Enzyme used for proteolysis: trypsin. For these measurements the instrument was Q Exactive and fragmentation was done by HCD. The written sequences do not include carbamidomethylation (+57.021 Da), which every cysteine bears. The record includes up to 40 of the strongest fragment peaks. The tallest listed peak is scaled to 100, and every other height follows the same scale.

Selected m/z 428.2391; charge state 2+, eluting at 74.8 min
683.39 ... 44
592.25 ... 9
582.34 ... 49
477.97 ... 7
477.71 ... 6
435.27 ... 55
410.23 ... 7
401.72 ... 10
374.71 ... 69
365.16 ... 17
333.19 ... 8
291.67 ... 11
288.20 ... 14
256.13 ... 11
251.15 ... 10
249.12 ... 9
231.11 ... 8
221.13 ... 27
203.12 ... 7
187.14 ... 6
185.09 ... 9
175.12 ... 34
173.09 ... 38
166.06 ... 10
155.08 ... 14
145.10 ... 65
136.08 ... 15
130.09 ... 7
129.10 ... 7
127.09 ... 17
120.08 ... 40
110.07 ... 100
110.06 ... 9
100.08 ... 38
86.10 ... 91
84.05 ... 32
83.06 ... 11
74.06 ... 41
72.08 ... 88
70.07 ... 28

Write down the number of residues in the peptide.
Number of residues: 7.

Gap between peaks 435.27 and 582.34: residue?
Observed 147.07, residue mass 147.07, matched to phenylalanine (F).

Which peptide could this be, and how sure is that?
ATTFFLR (prob. 99%)

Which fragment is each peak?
{"86.10": "L/I immonium", "145.10": "a2", "435.27": "y3", "582.34": "y4", "683.39": "y5", "74.06": "T immonium", "120.08": "F immonium", "173.09": "b2", "175.12": "y1", "221.13": "internal-TF-CO", "288.20": "y2", "155.08": "b2-H2O", "291.67": "y4++", "256.13": "b3-H2O", "249.12": "internal-TF", "231.11": "internal-TF-H2O", "333.19": "y5-H2O++"}

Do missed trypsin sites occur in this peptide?
Missed cleavages: none.